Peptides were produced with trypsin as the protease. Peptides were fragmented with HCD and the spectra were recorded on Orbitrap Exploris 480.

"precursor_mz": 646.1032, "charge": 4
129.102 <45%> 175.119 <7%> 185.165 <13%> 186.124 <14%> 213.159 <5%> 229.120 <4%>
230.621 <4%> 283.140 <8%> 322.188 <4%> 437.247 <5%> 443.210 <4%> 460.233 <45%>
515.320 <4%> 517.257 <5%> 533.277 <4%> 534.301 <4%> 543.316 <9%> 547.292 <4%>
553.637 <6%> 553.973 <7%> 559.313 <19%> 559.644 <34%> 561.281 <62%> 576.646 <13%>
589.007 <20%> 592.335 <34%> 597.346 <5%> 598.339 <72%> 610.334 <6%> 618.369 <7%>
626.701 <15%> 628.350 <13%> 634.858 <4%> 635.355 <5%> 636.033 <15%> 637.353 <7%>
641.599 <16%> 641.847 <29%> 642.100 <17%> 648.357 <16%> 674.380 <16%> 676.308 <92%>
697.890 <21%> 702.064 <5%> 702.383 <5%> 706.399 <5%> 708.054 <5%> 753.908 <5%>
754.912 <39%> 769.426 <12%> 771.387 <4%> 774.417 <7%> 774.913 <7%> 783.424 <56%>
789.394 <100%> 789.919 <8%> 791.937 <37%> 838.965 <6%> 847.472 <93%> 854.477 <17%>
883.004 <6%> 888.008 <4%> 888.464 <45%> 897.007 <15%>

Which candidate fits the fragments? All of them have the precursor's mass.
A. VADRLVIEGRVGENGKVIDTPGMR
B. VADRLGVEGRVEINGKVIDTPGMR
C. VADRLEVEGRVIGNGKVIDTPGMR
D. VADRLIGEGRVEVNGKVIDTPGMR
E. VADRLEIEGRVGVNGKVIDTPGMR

D, which is VADRLIGEGRVEVNGKVIDTPGMR. Ion matches (b and y): 16 for A, 16 for B, 16 for C, 20 for D and 17 for E.

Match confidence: almost certain
Ion assignments:
- y1, 175.12
- VI-CO internal, 185.17
- GK internal, 186.12
- VI internal, 213.16
- VE internal, 229.12
- y4^2, 230.62
- y4-NH3, 443.21
- y4, 460.23
- b10^2, 534.30
- y5, 561.28
- y16^3, 576.65
- b17^3, 598.34
- b18^3, 636.03
- parent-H2O^4, 641.60
- parent-NH3^4, 641.85
- parent-NH3^4 isotope, 642.10
- b12^2, 648.36
- b19^3, 674.38
- y6, 676.31
- b13^2, 697.89
- b20^3, 708.05
- b14^2, 754.91
- y7-H2O, 771.39
- b15-H2O^2, 774.42
- b15-NH3^2, 774.91
- b15^2, 783.42
- y7, 789.39
- b16-NH3^2, 838.97
- b16^2, 847.47
- b8, 854.48
- b17-H2O^2, 888.01
- y8, 888.46
- b17^2, 897.01